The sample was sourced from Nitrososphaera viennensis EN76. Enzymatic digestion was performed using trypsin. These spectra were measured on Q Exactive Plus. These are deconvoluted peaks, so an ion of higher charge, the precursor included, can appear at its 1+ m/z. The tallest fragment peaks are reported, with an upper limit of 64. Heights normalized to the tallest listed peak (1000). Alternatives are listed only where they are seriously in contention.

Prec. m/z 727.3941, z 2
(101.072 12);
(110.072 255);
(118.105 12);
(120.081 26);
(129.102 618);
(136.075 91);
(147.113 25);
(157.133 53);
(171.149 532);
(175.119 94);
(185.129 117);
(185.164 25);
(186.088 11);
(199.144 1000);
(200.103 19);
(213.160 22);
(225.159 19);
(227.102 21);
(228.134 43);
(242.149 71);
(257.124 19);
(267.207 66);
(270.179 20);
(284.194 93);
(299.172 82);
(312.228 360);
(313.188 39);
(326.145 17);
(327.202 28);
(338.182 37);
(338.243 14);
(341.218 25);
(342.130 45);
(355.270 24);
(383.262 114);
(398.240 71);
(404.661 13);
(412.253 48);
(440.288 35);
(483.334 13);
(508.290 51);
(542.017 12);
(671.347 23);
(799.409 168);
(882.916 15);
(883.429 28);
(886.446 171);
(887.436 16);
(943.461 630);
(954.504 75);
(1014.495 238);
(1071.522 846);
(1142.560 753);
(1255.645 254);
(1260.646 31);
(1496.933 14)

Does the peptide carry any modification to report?
Nope.

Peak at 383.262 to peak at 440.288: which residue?
The peaks are 57.026 apart, matching glycine (G) with residue mass 57.021.

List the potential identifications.
VVIAGAGSAGYGIYR - 0.99

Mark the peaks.
136.08: immonium Y; 157.13: int. IA-CO; 171.15: a2; 175.12: y1; 185.13: int. IA; 185.16: int. VI-CO; 186.09: int. GAG; 199.14: b2; 200.10: int. AGA; 213.16: int. VI; 242.15: int. IAG; 257.12: int. AGAG; 284.19: int. VIA; 312.23: b3; 313.19: int. IAGA; 338.18: y2; 341.22: int. VIAG; 355.27: a4; 383.26: b4; 440.29: b5; 508.29: y4; 671.35: y5; 799.41: y7; 886.45: y8; 943.46: y9; 1014.50: y10; 1071.52: y11; 1142.56: y12; 1255.65: y13

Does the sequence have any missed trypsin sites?
Count: 0.

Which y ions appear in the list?
y1, y2, y4, y5, y7, y8, y9, y10, y11, y12 and y13.

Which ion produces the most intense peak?
Peak m/z 199.144 -> b2: the first 2 residues (VV), charge 1+.